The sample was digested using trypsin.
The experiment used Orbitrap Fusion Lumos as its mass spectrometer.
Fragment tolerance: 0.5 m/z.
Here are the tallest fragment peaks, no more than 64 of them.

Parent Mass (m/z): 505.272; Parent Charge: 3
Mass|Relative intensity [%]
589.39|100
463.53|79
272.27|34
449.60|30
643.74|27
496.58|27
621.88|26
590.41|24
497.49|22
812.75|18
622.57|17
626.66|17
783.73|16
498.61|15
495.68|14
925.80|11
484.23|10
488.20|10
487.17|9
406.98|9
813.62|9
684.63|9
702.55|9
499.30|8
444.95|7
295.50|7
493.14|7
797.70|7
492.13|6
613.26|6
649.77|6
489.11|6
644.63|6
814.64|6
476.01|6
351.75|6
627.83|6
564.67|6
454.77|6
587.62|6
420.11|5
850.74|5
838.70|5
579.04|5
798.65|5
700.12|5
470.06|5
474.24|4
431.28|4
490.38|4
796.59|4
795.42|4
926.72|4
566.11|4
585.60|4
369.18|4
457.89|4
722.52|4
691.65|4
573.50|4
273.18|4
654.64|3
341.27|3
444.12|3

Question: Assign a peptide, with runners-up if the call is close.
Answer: KVLGVEWISDDPR - very high, 99%

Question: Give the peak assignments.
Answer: 272.27 -> y2, 589.39 -> y5, 702.55 -> y6, 444.95 -> y7^2, 587.62 -> y10^2, 626.66 -> b6, 812.75 -> b7, 406.98 -> b7^2, 925.80 -> b8, 463.53 -> b8^2, 564.67 -> b10^2, 621.88 -> b11^2, 684.63 -> y12-18^2 or y6-18, 590.41 -> y5 iso1, 627.83 -> b6 iso1, 813.62 -> b7 iso1, 926.72 -> b8 iso1